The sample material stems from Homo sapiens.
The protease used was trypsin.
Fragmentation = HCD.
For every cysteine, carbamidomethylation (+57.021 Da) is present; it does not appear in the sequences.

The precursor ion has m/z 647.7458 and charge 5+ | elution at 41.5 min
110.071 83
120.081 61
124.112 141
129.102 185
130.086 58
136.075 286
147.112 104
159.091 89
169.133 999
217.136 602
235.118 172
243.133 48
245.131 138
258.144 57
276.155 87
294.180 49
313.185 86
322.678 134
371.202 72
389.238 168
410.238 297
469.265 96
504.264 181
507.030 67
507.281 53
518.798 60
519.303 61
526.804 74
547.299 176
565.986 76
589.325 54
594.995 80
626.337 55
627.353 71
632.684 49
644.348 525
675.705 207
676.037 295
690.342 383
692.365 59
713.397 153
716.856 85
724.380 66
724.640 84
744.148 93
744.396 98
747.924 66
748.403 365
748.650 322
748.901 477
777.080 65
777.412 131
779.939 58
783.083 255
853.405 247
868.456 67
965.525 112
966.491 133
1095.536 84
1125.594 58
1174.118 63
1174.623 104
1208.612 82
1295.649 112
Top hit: IMPPSKPHPPVVGKVTHHSIELYWDLEK (very high, 99%)
Chemical formula: C151H232N38O39S
Monoisotopic mass: 3233.7060 Da
Matched intensity: 48%
Bond coverage: 14 of 27
Protein's organism: Homo sapiens
Precursor neutral mass: 3233.693 Da
Ion assignments: 217.136 (a2) | 644.348 (PPSKPH internal) | 690.342 (y5) | 410.238 (PPSK internal) | 136.075 (Y immonium) | 783.083 (y20+++) | 853.405 (y6) | 129.102 (y1-H2O) | 504.264 (y4) | 547.299 (PSKPH internal) | 389.238 (y3) | 245.131 (b2) | 966.491 (y7) | 1295.649 (y10) | 1174.623 (y20++ M+1) | 147.112 (y1) | 159.091 (W immonium) | 276.155 (y2) | 313.185 (PSK internal) | 716.856 (y11++) | 1095.536 (y8) | 110.071 (H immonium) | 1208.612 (y9) | 1174.118 (y20++) | 130.086 (y1-NH3) | 1125.594 (y19++) | 258.144 (y2-H2O) | 294.180 (PPV internal)